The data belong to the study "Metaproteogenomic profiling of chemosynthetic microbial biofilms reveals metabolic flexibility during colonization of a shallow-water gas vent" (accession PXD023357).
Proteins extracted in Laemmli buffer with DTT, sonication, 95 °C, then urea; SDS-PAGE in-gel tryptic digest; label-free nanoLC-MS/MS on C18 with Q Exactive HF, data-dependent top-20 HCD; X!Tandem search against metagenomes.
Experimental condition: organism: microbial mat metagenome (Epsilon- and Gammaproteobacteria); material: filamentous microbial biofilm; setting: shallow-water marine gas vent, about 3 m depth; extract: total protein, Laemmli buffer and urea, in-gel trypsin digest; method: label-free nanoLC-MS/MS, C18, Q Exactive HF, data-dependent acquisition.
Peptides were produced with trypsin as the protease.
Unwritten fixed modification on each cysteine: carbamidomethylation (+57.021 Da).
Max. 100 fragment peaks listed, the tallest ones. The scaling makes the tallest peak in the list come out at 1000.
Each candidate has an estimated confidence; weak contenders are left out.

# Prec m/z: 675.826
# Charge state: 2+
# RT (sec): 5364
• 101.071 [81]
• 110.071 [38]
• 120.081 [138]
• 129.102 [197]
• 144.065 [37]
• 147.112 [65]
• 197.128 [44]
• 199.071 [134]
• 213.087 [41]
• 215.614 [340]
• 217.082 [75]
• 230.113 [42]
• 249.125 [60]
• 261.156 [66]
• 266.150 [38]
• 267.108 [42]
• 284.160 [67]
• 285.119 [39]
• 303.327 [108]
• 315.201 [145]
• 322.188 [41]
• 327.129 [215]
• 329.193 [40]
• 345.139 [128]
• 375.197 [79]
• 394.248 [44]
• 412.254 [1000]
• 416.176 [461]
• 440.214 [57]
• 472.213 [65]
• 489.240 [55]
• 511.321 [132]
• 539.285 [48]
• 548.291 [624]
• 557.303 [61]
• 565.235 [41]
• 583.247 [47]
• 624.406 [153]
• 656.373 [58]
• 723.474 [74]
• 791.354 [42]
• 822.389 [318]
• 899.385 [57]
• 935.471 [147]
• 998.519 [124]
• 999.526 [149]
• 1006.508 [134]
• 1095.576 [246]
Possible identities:
1. DTQAIFWNNNK (confident, 99%)
Calculated monoisotopic mass: 1349.6364 Da; Share of listed intensity explained: 37%; Order not fixed by the main ion series: D1-T2, F6-W7
Fragment assignments: 101.071 immonium Q, 120.081 immonium F, 129.102 y1-H2O, 147.112 y1, 199.071 b2-H2O, 217.082 b2, 261.156 y2, 327.129 b3-H2O, 345.139 b3, 375.197 y3, 416.176 b4, 472.213 y4-NH3, 489.240 y4, 822.389 y6, 935.471 y7, 1006.508 y8